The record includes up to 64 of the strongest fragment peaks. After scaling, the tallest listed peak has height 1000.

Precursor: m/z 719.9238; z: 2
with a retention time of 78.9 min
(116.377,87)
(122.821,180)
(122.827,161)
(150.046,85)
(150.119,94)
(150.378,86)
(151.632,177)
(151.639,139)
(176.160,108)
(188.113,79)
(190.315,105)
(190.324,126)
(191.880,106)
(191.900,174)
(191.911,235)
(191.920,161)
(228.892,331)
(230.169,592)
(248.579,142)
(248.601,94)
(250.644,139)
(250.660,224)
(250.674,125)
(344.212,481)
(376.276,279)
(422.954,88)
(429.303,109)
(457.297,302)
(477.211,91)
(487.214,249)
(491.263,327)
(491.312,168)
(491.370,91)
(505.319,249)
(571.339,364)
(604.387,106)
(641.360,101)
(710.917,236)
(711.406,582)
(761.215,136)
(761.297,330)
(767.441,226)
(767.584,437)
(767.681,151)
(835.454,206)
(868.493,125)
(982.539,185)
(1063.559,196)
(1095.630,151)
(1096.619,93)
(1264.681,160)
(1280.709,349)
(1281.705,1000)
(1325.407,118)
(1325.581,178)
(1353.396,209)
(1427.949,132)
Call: [TMT6plex]-NLNTYVEK[TMT6plex]
ID confidence: confident
Formula: C59[13C]8H109N13[15N]2O19
Monoisotopic mass: 1437.8233 Da
Mass error: +6.8 ppm
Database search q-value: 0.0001
Measured neutral mass: 1437.833 Da
Residues the ladder does not order: T4-Y5
Fragment ions: {"whole tag": 230.169, "b1": 344.212, "y1": 376.276, "a2": 429.303, "b2": 457.297, "y2": 505.319, "b3": 571.339, "y3": 604.387, "precursor-H2O^2": 710.917, "precursor-NH3^2": 711.406, "b5": 835.454, "y5": 868.493, "y6": 982.539, "b7": 1063.559, "y7": 1095.630}

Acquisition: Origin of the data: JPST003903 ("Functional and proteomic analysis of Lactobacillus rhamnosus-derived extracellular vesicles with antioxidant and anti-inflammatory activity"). This sample is of Lacticaseibacillus rhamnosus origin. Digest: trypsin. Tandem mass spectra were obtained by HCD.